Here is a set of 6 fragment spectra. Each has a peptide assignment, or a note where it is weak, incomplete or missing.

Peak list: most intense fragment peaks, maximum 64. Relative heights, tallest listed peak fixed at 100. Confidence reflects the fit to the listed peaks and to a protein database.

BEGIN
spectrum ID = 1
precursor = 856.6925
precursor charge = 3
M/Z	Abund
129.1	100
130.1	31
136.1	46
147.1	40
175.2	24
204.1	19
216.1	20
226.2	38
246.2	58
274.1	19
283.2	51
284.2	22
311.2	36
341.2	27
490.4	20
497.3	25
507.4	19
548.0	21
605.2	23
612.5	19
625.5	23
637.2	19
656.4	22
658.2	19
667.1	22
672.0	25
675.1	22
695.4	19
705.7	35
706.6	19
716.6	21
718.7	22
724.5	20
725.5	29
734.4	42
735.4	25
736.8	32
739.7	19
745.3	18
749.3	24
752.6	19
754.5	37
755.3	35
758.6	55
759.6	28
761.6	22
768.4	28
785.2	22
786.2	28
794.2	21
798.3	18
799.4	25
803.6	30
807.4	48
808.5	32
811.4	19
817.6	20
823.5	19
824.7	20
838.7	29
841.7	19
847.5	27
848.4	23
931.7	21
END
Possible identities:
1. KPDGVKESTESS(+79.97)NT(+79.97)TIEDEDVK	20%
2. KPDGVKESTES(+79.97)SNT(+79.97)TIEDEDVK	15%
3. KPDGVKESTES(+79.97)S(+79.97)NTTIEDEDVK	10%
4. KPDGVKESTESS(+79.97)NTT(+79.97)IEDEDVK	10%
Ions assigned, assuming the first: y1-H2O 129.1; y1 147.1; b2 226.2; y2 246.2; b3 341.2; y4 490.4; b5 497.3; b6 625.5; y11²⁺ 705.7; y6 734.4; y6+i 735.4; b19³⁺ 736.8; b7 754.5; b8-H2O 823.5; y7 847.5

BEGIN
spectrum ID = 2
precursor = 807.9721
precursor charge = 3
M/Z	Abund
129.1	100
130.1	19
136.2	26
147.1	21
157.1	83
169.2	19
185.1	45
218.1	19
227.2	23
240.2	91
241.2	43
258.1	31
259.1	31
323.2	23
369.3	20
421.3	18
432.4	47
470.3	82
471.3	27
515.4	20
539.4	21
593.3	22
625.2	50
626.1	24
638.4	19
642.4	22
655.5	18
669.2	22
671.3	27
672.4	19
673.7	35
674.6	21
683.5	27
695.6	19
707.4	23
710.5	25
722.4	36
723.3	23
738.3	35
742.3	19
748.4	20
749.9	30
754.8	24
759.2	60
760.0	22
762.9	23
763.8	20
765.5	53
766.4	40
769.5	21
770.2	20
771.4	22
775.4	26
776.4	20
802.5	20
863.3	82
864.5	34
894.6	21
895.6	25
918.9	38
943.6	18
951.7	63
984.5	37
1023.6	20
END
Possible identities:
1. EKT(+79.97)PS(+79.97)PKEEDEEPES(+79.97)PPEK	99%
Calculated mass: 2420.8951 Da; Bond coverage: 5 of 18; Organism: Homo sapiens
Ions assigned: y1-H2O 129.1; y1 147.1; b2-H2O 240.2; b2 258.1; y7²⁺ 432.4; y4 470.3; y4+i 471.3; y5-H3PO4 539.4; b10-H2O²⁺ 642.4; y11²⁺ 683.5; y17³⁺ 722.4; y13-H3PO4²⁺ 762.9; b12-H2O²⁺ 771.4; p-H3PO4³⁺ 775.4; y7 863.3; y7+i 864.5; y16-H3PO4²⁺ or y15²⁺ 943.6; y9-H3PO4 1023.6

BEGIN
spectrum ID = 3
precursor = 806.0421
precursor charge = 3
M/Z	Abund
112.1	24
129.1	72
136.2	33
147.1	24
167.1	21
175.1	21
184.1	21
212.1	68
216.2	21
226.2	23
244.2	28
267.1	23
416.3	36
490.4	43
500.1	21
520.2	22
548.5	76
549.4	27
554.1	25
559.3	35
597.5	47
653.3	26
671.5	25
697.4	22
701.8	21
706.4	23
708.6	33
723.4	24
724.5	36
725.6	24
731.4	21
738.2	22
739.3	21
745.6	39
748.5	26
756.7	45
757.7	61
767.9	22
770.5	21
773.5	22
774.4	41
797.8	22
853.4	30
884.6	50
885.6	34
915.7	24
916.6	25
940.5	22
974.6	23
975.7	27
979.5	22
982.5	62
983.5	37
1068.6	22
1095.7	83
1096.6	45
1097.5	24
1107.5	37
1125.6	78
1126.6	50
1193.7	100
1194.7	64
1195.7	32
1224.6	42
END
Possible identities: not identified

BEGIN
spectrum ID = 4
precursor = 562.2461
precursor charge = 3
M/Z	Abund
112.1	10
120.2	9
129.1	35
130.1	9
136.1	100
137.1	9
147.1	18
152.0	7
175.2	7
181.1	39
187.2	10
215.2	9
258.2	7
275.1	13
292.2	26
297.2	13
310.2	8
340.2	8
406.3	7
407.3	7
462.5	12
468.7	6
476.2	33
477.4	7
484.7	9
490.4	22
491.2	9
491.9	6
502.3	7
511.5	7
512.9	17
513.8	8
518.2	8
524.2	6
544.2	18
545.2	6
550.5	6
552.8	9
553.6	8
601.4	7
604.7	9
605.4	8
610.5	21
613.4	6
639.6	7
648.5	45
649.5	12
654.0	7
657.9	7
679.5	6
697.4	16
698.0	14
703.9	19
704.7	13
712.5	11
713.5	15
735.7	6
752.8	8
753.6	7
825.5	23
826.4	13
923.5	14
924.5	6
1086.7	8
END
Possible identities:
1. YQSSPAKPDS(+79.97)SFYK	85%
2. YQSSPAKPDSS(+79.97)FYK	15%
Calculated mass: 1683.7182 Da; Bond coverage: 8 of 13; Organism: Homo sapiens
Ions assigned, assuming the first: immonium F 120.2; y1-H2O 129.1; immonium Y 136.1; y1 147.1; b2-NH3 275.1; b2 292.2; y2 310.2; y7²⁺ 462.5; y9-H3PO4²⁺ 512.9; y4 544.2; y9-H2O²⁺ 552.8; y10-H2O²⁺ 601.4; y10²⁺ 610.5; y5-H3PO4 613.4; b12-H3PO4²⁺ 639.6; y12-H3PO4²⁺ 648.5; y11²⁺ 654.0; b12-H2O²⁺ 679.5; y12²⁺ 697.4; y13-H3PO4²⁺ 712.5; y7-H3PO4 825.5; y6 826.4; y7 923.5; y7+i 924.5

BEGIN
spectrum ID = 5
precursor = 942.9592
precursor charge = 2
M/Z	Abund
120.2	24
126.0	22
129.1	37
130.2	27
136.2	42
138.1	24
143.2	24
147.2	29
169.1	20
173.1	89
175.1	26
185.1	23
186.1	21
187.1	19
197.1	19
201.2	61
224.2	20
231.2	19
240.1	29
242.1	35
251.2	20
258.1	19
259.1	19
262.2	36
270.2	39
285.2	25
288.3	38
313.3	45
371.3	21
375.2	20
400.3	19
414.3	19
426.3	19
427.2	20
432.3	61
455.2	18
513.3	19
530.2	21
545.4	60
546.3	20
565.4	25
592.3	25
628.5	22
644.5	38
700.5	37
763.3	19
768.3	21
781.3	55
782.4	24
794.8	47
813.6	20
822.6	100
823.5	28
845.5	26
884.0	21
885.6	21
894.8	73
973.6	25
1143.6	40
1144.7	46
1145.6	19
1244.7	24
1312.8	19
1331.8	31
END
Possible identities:
1. AAVPSGASTGIY(+79.97)EALELR	99%
Calculated mass: 1883.9030 Da; Bond coverage: 9 of 17
Ions assigned: b2 143.2; y1 175.1; b3-H2O 224.2; b3 242.1; y2-H2O 270.2; y2 288.3; y3-NH3 400.3; b5 426.3; y4-NH3 513.3; y15-H2O²⁺ 813.6; y15²⁺ 822.6; y7 973.6; y9 1143.6; y10 1244.7; y11 1331.8

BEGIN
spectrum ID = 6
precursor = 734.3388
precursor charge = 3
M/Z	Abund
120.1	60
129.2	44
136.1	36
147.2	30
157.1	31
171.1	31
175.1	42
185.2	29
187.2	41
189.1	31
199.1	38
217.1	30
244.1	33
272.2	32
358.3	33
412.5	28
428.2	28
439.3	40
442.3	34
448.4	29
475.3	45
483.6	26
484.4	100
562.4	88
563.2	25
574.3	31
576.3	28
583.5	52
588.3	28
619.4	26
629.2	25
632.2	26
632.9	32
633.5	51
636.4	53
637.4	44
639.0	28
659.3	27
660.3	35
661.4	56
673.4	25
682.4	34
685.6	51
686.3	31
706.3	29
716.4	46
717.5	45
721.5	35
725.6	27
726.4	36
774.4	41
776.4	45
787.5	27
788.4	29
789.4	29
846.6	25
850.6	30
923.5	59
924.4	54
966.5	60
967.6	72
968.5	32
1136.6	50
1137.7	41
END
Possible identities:
1. RGT(+79.97)GGVDTAAVGGVFDVSNADR	50%
2. RGTGGVDT(+79.97)AAVGGVFDVSNADR	45%
Organism: Homo sapiens
Ions assigned, assuming the first: immonium F 120.1; a1 129.2; y1-H2O 157.1; y1 175.1; b9²⁺ 448.4; y4 475.3; y5 562.4; y5+i 563.2; y6 661.4; b7-NH3 706.3; b8-H3PO4 726.4; y7 776.4; y16-H2O²⁺ 788.4; y8 923.5; b10 966.5; b11-H3PO4 967.6; b11-H3PO4+i 968.5; y11 1136.6; y11+i 1137.7

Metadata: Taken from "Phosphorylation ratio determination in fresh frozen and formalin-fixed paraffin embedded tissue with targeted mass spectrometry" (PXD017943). organism=Homo sapiens. Acquisition instrument: Orbitrap Fusion Lumos. Fragments were measured at unit resolution, so match them within 0.5 m/z.